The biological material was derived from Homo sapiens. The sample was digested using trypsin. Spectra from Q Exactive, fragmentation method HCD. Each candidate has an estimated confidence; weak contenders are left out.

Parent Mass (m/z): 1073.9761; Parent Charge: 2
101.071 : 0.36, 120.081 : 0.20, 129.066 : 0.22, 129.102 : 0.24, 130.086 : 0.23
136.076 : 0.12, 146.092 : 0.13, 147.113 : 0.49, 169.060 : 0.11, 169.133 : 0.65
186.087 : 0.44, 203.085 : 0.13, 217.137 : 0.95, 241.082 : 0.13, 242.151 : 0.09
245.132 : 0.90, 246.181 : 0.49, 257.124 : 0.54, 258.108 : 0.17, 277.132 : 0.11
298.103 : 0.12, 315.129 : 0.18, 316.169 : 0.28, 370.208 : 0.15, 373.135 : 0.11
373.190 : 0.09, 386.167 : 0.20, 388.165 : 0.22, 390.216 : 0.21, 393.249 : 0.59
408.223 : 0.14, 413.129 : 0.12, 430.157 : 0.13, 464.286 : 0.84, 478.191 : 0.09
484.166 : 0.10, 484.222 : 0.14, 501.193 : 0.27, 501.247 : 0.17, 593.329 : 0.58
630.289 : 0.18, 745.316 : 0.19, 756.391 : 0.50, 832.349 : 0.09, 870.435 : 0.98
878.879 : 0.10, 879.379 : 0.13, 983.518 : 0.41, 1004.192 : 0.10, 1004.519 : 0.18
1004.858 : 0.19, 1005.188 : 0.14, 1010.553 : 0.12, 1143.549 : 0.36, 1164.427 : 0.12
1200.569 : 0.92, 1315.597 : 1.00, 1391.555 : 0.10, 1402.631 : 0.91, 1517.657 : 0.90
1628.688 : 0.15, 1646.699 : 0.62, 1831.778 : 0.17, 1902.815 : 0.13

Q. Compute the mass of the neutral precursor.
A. Neutral mass = 2 × (m/z − 1.00728) = 2145.938 Da.

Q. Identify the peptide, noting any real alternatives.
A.
1. LMAGQEDSN[+0.9840]GC[+57.0215]INYEAFVK: confident, 99%

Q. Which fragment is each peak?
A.
* 1315.597 = y11
* 870.435 = y7
* 217.137 = a2
* 1200.569 = y10
* 1402.631 = y12
* 1517.657 = y13
* 245.132 = b2
* 464.286 = y4
* 1646.699 = y14
* 393.249 = y3
* 593.329 = y5
* 257.124 = internal AGQ
* 756.391 = y6
* 246.181 = y2
* 147.113 = y1
* 186.087 = internal GQ
* 983.518 = y8
* 1143.549 = y9
* 101.071 = immonium Q
* 316.169 = b3
* 129.102 = y1-H2O
* 130.086 = y1-NH3
* 388.165 = internal C[+57.0215]IN
* 129.066 = internal AG
* 120.081 = immonium F
* 386.167 = internal AGQE
* 745.316 = b7
* 315.129 = internal GQE
* 630.289 = b6
* 258.108 = internal QE
* 1831.778 = y16
* 501.247 = b5
* 1628.688 = y14-H2O
* 484.222 = b5-NH3
* 430.157 = internal GQED
* 879.379 = y15-H2O^2+ iso1
* 203.085 = internal MA
* 1902.815 = y17
* 1164.427 = b11
* 136.076 = immonium Y
* 373.135 = internal QED
* 878.879 = y15-H2O^2+
* 1391.555 = b13
* 373.190 = b4
* 478.191 = internal NYEA
* 832.349 = b8

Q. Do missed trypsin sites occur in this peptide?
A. Zero.